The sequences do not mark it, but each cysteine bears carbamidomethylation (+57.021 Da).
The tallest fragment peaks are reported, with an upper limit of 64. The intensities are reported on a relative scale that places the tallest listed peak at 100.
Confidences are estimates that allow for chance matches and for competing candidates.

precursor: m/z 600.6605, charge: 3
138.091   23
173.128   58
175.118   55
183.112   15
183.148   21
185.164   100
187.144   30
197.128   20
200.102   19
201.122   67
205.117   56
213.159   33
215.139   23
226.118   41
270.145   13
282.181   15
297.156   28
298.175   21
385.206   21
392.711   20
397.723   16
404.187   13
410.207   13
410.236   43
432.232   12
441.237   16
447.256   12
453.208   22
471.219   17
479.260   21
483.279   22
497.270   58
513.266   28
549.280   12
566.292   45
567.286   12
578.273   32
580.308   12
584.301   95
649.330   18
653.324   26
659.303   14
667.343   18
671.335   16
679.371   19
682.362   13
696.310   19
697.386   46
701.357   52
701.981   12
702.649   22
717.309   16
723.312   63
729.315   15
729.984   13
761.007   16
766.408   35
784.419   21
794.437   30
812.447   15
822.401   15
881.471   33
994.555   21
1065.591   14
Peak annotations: 205.12: y2+ +VS, 201.12: b2+ +IS, 385.21: b4+ +SP, 513.27: b5+ +Q, 584.30: b6+ +A, 697.39: b7+ +L, 784.42: b8+ +S, 881.47: b9+ +P, 994.56: b10+ +I, 1065.59: b11+ +A, 183.11: b2-H2O+, 270.15: b3-H2O+, 566.29: b6-H2O+, 679.37: b7-H2O+, 766.41: b8-H2O+, 173.13: a2+, 282.18: int PIA, 297.16: int PQA, 298.18: int LSP, 410.24: int PQAL, 497.27: int PQALS
Call: ISSPQALSPIAQSTITVS (prob. 0.99)
PTMs: none | Chemical formula: C78H134N20O28 | Calculated monoisotopic mass: 1798.9676 Da | Mass error: -4.4 ppm | Intensity explained: 43% | Bonds covered: 10 of 17 | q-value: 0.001 | Source protein: Uncharacterized protein (NVIE_016740, A0A060HS03) | Organism: Nitrososphaera viennensis | Precursor neutral mass: 1798.960 Da | Specificity: one end was not made by the enzyme | Order taken from the database: I1-S2, S3-P4, Q12-T16, V17-S18

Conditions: Sample from Nitrososphaera viennensis EN76. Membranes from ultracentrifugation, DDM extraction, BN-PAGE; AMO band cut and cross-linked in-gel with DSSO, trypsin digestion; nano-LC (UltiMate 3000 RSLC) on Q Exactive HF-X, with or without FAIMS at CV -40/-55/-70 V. Recorded for this sample: strain: EN76; material: membrane protein complex (ammonia monooxygenase band); treatment: DSSO cross-linking; medium: freshwater medium with ammonium chloride and pyruvate, continuous culture; extract: DDM membrane extract, BN-PAGE band 7. Proteins were proteolysed with trypsin. Acquired with HCD fragmentation.